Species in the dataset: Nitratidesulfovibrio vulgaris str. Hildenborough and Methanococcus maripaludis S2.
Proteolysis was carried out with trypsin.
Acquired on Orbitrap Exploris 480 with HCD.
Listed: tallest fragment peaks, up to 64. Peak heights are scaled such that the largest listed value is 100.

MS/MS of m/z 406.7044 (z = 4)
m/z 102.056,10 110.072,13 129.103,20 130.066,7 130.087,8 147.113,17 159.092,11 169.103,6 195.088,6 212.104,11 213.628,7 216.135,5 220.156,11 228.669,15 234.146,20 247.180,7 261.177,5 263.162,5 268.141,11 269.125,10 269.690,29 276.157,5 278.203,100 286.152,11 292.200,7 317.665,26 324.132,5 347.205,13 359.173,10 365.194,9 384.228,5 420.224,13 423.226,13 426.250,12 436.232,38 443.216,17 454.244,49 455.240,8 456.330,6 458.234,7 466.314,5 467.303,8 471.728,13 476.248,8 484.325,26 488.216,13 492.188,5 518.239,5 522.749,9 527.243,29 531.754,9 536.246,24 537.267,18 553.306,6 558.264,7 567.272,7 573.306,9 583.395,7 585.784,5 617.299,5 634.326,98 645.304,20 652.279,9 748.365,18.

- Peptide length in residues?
  15 residues in total.

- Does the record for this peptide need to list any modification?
  No modification to report.

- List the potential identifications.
  ERPAVEGHGEAAWSK
Match confidence: 99%
Lower-ranked matches: none found

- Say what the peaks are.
  147.113 -> y_1, 234.146 -> y_2, 420.224 -> y_3, 748.365 -> y_7, 443.216 -> y_8++, 471.728 -> y_9++, 536.246 -> y_10++, 585.784 -> y_11++, 286.152 -> b_2, 454.244 -> b_4, 553.306 -> b_5, 531.754 -> b_10++, 567.272 -> b_11++, 129.103 -> y_1-H2O, 130.087 -> y_1-NH3, 216.135 -> y_2-H2O, 527.243 -> y_10-H2O++, 268.141 -> b_2-H2O, 269.125 -> b_2-NH3, 365.194 -> b_3-H2O, 436.232 -> b_4-H2O, 522.749 -> b_10-H2O++, 558.264 -> b_11-H2O++, 102.056 -> a_1, 426.250 -> a_4, 324.132 -> int. EGH, 110.072 -> H immonium, 159.092 -> W immonium
Probable co-eluting peptide: KKQVVPNFEK (3+), giving 276.157 -> y_2, 423.226 -> y_3, 484.325 -> b_4, 537.267 -> y_4, 583.395 -> b_5, 634.326 -> y_5